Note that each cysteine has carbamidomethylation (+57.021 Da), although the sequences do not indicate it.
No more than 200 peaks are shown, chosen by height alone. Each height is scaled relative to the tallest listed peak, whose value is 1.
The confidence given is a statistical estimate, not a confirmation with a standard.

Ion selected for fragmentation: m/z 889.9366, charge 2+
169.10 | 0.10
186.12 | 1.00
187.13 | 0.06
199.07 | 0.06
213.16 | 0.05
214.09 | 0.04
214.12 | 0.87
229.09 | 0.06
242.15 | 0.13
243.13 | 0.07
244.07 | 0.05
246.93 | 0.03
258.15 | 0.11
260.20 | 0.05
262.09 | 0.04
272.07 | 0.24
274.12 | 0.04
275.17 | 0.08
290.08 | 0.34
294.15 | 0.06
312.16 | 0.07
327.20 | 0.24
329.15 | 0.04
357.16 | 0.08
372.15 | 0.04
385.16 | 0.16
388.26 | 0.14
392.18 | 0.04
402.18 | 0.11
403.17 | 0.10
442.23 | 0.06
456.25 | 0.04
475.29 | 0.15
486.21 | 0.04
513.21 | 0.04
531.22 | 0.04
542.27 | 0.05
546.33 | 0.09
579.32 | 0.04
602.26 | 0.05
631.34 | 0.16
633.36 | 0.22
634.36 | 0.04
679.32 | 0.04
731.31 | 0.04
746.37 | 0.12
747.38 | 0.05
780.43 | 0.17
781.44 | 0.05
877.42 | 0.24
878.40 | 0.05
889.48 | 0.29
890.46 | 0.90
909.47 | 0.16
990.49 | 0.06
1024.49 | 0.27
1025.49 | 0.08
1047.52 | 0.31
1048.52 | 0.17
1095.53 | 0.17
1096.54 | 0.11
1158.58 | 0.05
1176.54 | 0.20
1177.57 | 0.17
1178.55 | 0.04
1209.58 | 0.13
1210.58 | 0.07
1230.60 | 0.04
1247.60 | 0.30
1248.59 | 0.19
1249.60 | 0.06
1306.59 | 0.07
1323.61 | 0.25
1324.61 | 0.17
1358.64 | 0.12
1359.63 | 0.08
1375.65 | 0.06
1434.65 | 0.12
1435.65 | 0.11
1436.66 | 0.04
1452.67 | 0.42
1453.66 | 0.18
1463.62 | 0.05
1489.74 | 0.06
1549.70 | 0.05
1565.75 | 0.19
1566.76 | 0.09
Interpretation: NVIENNADEFSASLQK
Confidence: very strong
Alternative assignments: none close
Mods: none; Error: +5.8 ppm; Explained intensity: 50%; Cleavages seen: 13 of 15; Measured neutral mass: 1777.859 Da; Order not fixed by the main ion series: N1-V2, Q15-K16
Peaks accounted for:
a2: 186.12
a2+i: 187.13
int(VI): 213.16
b2: 214.12
int(NN): 229.09
int(LQ): 242.15
y2-17: 258.15
y2: 275.17
b3: 327.20
y3: 388.26
b4: 456.25
y4: 475.29
y5: 546.33
y6: 633.36
y6+i: 634.36
y7: 780.43
y8: 909.47
y9: 1024.49
y9+i: 1025.49
y10: 1095.53
y10+i: 1096.54
y11: 1209.58
y11+i: 1210.58
y12-17: 1306.59
y12: 1323.61
y12+i: 1324.61
y13-18: 1434.65
y13-18+i: 1435.65
y13-18+2i: 1436.66
y13: 1452.67
y13+i: 1453.66
y14: 1565.75
y14+i: 1566.76

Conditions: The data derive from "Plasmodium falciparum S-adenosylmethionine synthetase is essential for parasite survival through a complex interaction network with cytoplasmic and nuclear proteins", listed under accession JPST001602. Sample details: organism: Plasmodium falciparum; strain: NF54; extract: streptavidin pull-down of biotinylated proteins; method: nanoLC-MS/MS Orbitrap Exploris 480 DDA positive mode. Cleavage enzyme: trypsin. The data were collected using HCD fragmentation.